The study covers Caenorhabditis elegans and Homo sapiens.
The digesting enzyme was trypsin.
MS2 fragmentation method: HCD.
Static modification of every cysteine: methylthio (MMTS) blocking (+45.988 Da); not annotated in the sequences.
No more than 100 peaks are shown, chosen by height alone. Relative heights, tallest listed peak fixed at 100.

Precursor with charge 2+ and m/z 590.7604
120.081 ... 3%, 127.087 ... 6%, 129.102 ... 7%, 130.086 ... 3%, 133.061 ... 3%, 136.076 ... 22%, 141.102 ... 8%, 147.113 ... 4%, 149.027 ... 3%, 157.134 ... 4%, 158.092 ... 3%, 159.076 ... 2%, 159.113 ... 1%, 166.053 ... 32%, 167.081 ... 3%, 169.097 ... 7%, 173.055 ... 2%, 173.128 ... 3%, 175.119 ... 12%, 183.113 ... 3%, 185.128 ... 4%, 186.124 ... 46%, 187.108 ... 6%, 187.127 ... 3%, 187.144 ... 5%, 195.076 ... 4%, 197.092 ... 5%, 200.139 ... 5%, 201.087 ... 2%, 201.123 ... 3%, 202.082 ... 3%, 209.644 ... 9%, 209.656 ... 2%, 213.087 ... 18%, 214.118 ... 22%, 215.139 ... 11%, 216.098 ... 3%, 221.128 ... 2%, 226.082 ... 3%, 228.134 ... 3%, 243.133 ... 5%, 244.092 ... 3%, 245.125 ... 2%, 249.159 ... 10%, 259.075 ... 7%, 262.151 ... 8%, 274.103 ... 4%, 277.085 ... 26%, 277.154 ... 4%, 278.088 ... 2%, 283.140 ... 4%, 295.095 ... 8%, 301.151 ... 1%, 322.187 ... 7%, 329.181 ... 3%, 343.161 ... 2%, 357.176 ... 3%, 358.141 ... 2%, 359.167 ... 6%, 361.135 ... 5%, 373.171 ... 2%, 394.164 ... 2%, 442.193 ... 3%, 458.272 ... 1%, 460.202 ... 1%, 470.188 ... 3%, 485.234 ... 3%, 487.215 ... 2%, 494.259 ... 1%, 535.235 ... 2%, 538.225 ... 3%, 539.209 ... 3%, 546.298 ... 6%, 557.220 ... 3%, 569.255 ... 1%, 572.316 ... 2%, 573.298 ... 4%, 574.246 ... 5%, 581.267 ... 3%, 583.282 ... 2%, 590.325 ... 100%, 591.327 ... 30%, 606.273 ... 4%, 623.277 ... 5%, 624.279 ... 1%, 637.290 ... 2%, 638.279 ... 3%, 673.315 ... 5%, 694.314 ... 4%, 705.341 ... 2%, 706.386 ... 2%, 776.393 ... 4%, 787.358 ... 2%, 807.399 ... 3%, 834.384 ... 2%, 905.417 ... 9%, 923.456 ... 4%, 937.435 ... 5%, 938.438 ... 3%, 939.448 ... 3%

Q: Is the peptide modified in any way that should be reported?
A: Yes, report oxidation on M11.

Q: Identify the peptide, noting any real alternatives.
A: NVSTGDVNVEM[Oxidation] - 0.99

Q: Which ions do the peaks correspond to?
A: a2 186.12 | y1 166.05 | y2-H2O 277.09 | b2 214.12 | y2 295.10 | int. STGD 361.14 | b6 574.25 | b2-NH3 197.09 | b7 673.32 | b3-H2O 283.14 | int. TGD 274.10 | b5-NH3 442.19 | a2 isotope 187.13 | b6-NH3 557.22 | y2-H2O isotope 278.09 | int. NVE 343.16 | b8 787.36 | int. TGDV 373.17 | y3 394.16 | b3 301.15

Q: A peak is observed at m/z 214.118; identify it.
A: m/z 214.118 = b2; the first 2 residues (NV), charge 1+.

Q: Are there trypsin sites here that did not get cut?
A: Zero.